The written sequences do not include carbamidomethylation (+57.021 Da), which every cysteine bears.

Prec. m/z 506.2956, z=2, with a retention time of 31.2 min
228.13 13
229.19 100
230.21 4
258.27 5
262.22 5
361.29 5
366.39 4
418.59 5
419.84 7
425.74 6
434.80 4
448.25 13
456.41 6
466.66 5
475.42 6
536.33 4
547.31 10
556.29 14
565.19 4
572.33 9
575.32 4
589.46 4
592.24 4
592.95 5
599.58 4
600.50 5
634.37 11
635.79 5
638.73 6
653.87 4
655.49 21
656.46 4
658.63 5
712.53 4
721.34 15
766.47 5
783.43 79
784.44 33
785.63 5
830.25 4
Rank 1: VQKAEVGAPL - secure
PTMs: none
Elemental formula: C45H78N12O14
Monoisotopic mass: 1010.5760 Da
Intensity explained: 63%
Observed mass: 1010.577 Da
Marked peaks: {"229.19": "y2", "783.43": "b8", "784.44": "y8", "655.49": "b6", "556.29": "b5", "448.25": "y9-H2O^2 or y9-NH3^2", "228.13": "b2", "456.41": "y5", "785.63": "y8 13C", "712.53": "b7"}

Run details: Species sampled: Sus scrofa domesticus. Protease: trypsin. MS instrument: LTQ Orbitrap Velos | fragmentation: CID. Fragments were measured at unit resolution, so match them within 0.5 m/z.